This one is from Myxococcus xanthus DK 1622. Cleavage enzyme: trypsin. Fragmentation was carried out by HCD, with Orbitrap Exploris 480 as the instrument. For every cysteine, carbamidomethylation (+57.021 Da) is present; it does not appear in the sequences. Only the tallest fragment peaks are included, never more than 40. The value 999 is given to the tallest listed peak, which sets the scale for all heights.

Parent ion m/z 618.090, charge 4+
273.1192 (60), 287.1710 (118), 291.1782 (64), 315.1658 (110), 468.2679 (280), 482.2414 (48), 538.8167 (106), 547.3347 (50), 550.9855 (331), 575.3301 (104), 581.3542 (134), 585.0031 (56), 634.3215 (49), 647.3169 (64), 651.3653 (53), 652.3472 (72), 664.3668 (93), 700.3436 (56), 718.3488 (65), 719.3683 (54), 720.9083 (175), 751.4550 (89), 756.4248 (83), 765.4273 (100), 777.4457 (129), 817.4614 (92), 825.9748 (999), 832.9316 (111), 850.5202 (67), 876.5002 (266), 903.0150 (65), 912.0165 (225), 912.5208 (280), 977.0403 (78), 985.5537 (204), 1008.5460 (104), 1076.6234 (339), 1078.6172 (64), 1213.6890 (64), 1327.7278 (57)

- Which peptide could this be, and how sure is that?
  GQSGGLFATPIINHPEVGILGVHR, 99%

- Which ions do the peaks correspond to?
  273.1192 (b3+), 291.1782 (y5++), 315.1658 (int(SGGL)), 468.2679 (y4+), 482.2414 (b6-H2O+), 538.8167 (y10++), 550.9855 (y15+++), 575.3301 (int(PIINH)), 581.3542 (y5+), 647.3169 (b7+), 664.3668 (y12++), 700.3436 (b8-H2O+), 718.3488 (b8+), 720.9083 (y13++), 751.4550 (y7+), 777.4457 (y14++), 817.4614 (y15-NH3++), 825.9748 (y15++), 850.5202 (y8+), 876.5002 (y16++), 903.0150 (y17-H2O++), 912.0165 (y17++), 912.5208 (y17++ isotope), 977.0403 (y18-NH3++), 985.5537 (y18++), 1076.6234 (y10+), 1213.6890 (y11+), 1327.7278 (y12+)

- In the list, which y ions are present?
  y4, y5, y7, y8, y10, y11, y12, y13, y14, y15, y16, y17 and y18.